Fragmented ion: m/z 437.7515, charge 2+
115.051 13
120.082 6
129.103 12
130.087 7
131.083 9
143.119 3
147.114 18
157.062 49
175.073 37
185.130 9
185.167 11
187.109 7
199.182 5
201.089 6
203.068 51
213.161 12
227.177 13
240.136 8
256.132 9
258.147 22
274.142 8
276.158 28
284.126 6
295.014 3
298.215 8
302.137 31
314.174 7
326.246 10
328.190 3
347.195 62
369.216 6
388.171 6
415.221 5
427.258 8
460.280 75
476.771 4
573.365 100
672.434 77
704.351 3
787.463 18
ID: SDVLLAEK
P(correct): 0.99
Elemental formula: C38H67N9O14
Theoretical neutral mass: 873.4807 Da
Share of listed intensity explained: 84%
Backbone bonds with an ion: 7 of 7
Neutral mass: 873.488 Da
Assignments: 573.365 is y5; 672.434 is y6; 460.280 is y4; 347.195 is y3; 203.068 is b2; 175.073 is a2; 302.137 is b3; 276.158 is y2; 258.147 is y2-H2O; 147.114 is y1; 787.463 is y7; 227.177 is int LL; 129.103 is y1-H2O; 213.161 is int VL; 185.167 is int VL-CO; 326.246 is int VLL; 185.130 is int LA; 298.215 is int LLA; 274.142 is a3; 427.258 is int LLAE; 130.087 is y1-NH3; 314.174 is int LAE; 284.126 is b3-H2O; 201.089 is int AE; 199.182 is int LL-CO; 415.221 is b4; 328.190 is int DVL

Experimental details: The analysed material came from Homo sapiens. These are HCD spectra.